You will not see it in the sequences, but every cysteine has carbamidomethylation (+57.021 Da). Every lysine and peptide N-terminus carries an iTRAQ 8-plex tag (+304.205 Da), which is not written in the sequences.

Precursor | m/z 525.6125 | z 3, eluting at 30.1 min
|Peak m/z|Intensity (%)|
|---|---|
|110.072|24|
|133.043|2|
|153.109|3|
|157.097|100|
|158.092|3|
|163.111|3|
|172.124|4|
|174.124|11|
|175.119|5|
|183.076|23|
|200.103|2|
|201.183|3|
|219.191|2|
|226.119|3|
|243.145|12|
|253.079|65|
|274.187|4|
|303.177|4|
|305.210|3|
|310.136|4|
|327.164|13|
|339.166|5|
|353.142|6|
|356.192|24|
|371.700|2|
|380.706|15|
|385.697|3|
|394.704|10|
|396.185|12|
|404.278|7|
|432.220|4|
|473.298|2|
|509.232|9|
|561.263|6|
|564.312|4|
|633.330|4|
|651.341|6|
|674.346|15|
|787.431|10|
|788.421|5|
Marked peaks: 110.072 -> Imm-H; 674.346 -> y6; 394.704 -> b4^2+; 787.431 -> y7; 404.278 -> b1; 561.263 -> y5; 651.341 -> b3; 175.119 -> y1; 432.220 -> y4; 303.177 -> y3; 633.330 -> b3-18; 564.312 -> b2; 305.210 -> cleaved tag; 385.697 -> b4-18^2+; 158.092 -> y1-17; 133.043 -> Imm-C(cam)
Top candidate: VCSHLLEEGAR
Probability correct: 0.99
Next best: nothing close
PTMs: only the fixed ones
Matched intensity: 25%
Backbone bonds with an ion: 9 of 10
From protein: UDP-glucose 6-dehydrogenase (C7M84_014429, A0A423STI8)
Protein positions: 352-362
Organism: Penaeus vannamei

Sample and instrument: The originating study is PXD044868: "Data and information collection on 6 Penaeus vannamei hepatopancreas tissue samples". This one is from Penaeus vannamei. Conditions of this sample: material: hepatopancreas; treatment: white spot syndrome virus infection; time: 12 h post infection. For digestion, trypsin was used. These spectra were measured on Q Exactive HF.